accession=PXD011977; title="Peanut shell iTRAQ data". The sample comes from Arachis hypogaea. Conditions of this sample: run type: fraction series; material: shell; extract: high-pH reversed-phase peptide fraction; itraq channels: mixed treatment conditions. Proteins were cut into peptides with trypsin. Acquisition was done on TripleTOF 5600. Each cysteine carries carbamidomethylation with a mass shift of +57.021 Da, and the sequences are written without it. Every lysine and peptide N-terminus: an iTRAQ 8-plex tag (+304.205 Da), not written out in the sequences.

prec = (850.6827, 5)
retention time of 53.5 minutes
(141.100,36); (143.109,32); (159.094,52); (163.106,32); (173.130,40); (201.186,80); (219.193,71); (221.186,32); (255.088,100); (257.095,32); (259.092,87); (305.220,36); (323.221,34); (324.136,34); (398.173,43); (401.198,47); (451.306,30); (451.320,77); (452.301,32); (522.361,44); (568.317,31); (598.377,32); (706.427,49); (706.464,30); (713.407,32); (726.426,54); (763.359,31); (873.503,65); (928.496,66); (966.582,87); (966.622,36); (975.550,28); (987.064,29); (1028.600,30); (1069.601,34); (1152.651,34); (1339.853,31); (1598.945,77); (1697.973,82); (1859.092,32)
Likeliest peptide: KTAELATQFFINPATSQPNVSGLILAGSADFK
Match confidence: fairly confident
Calculated monoisotopic mass: 4248.3562 Da
Precursor error: +4.9 ppm
Explained intensity: 25%
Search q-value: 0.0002
Residues the ladder does not order: K1-Q8, P13-A26, G27-A29
Peak identities: 451.32 = y1+, 598.38 = y2+, 713.41 = y3+, 726.43 = b8++, 873.50 = b10++, 928.50 = y6+, 987.06 = b12++, 1598.95 = b9+, 1859.09 = b11+